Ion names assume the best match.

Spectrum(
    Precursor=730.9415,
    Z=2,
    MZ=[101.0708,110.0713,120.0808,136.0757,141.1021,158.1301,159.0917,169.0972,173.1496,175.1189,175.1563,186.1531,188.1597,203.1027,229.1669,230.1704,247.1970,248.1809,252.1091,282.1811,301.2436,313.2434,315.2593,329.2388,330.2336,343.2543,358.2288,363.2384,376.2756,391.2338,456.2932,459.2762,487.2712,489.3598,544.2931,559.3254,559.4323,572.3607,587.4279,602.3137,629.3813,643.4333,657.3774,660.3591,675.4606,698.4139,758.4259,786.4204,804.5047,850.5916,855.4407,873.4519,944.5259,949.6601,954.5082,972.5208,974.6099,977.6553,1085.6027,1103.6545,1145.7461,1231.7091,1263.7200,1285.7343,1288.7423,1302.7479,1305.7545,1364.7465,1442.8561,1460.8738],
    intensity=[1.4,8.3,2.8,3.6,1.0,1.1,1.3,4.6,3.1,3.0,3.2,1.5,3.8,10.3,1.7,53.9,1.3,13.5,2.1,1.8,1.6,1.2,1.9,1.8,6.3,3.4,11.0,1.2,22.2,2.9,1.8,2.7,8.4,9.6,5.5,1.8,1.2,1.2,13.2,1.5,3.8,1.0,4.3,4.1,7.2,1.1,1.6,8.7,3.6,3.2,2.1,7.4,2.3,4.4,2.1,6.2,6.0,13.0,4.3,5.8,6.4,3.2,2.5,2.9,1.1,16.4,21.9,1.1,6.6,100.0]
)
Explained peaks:
mz,ion
376.2756,y1
489.3598,y2
675.4606,y4
804.5047,y5
974.6099,y7
1103.6545,y8
358.2288,b1
487.2712,b2
544.2931,b3
657.3774,b4
786.4204,b5
873.4519,b6
972.5208,b7
1085.6027,b8
855.4407,b6-H2O
954.5082,b7-H2O
330.2336,a1
459.2762,a2
629.3813,a4
758.4259,a5
944.5259,a7
1460.8738,p
101.0708,imm. Q
230.1704,tag ion
Peptide candidates:
  [TMT6plex]-QEGLESVLK[TMT6plex] 99%
Theoretical neutral mass: 1459.8652 Da; Error: +2.2 ppm; Bond coverage: 8 of 8; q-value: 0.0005; Order not fixed by the main ion series: none

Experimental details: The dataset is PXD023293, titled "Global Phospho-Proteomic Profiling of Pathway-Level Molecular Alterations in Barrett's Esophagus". The sample is from Homo sapiens. Experimental condition: material: esophageal biopsy; multiplexed: Barrett's esophagus, paired adjacent normal and non-Barrett's control biopsies. The proteins were cleaved with trypsin. Data were collected on Q Exactive HF-X. These are deconvoluted peaks, so an ion of higher charge, the precursor included, can appear at its 1+ m/z.